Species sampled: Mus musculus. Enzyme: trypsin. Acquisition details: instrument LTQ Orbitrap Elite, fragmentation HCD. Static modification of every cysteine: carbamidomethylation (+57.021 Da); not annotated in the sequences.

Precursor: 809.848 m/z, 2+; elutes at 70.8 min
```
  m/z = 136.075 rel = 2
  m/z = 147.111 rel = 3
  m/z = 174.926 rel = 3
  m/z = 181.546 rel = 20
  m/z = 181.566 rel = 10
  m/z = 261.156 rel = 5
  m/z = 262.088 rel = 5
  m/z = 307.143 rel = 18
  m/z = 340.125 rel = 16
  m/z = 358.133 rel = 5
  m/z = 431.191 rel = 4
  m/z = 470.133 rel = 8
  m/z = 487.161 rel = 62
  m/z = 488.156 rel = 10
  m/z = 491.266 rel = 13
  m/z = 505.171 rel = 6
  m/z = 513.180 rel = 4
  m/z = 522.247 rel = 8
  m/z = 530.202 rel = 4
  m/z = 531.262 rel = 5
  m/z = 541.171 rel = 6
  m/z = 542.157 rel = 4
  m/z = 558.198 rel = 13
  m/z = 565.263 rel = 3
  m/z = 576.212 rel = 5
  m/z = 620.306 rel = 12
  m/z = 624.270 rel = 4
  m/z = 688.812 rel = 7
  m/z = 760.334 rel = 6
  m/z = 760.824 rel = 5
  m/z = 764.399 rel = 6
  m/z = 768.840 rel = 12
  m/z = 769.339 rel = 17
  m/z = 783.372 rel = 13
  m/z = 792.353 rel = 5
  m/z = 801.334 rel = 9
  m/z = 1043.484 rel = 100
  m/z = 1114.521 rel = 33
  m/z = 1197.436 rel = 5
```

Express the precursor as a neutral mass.
It comes to 1617.681 Da, via (m/z − 1.00728) × 2.

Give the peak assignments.
y1 +K = 147.111, y2 +C = 307.143, y4 +AL = 491.266, y5 +E = 620.306, y6 +Y = 783.372, y8 +PY = 1043.484, y8++ = 522.247, y9 +A = 1114.521, b3 +ENN = 358.133, b4 +M[+15.9949] = 505.171, b5 +A = 576.212, b3-H2O = 340.125, b4-H2O = 487.161, b5-H2O = 558.198, prec-NH3++ = 801.334, internal NM[+15.9949] = 262.088, internal PYYEA = 624.270, immonium Y = 136.075

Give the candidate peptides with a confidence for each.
{"ENNM[+15.9949]APYYEALCK": "99%"}

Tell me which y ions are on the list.
y1, y2, y4, y5, y6, y8 and y9.

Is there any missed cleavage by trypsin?
No missed cleavages.